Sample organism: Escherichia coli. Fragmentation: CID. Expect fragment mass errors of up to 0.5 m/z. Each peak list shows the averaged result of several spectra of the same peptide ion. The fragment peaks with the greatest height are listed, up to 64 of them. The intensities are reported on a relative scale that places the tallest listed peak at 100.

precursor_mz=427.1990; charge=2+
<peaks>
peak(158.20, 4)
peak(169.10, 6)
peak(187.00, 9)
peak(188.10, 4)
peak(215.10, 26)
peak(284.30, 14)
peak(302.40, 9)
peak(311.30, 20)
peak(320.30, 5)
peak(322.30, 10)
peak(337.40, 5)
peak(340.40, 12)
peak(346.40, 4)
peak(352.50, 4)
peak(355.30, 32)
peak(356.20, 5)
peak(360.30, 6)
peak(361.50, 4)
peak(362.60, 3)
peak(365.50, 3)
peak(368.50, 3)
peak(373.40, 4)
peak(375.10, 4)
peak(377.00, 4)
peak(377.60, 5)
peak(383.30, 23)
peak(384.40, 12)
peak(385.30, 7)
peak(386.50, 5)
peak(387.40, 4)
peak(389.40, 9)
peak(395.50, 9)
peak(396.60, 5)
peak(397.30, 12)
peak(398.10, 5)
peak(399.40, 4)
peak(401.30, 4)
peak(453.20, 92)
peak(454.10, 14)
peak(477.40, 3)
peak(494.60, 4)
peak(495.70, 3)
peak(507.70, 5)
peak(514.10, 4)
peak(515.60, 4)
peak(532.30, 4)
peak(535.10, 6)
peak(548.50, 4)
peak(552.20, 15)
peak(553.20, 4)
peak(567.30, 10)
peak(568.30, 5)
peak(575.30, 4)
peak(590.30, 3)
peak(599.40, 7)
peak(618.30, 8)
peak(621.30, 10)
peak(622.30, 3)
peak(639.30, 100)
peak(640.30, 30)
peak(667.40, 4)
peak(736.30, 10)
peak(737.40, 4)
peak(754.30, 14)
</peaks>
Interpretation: VDSVMM[Oxidation]R
Confidence: very likely
Modifications: oxidation on M6
Formula: C33H60N10O12S2
Matched intensity: 54%
From protein: Oligopeptide transport system permease protein OppC (oppC, P0AFH6)
Protein positions: 133-139
Order not shown by the fragments: M6-R7
Ion assignments: y(2) = 322.30, y(3) = 453.20, y(4) = 552.20, y(5) = 639.30, y(6) = 754.30, b(2) = 215.10, b(4) = 401.30, b(5) = 532.30, y(5)-H2O = 621.30, y(5)-H2O++ = 311.30, y(6)-H2O = 736.30, a(2) = 187.00, y(3) isotope = 454.10, y(4) isotope = 553.20, y(5) isotope = 640.30, y(6)-H2O isotope = 737.40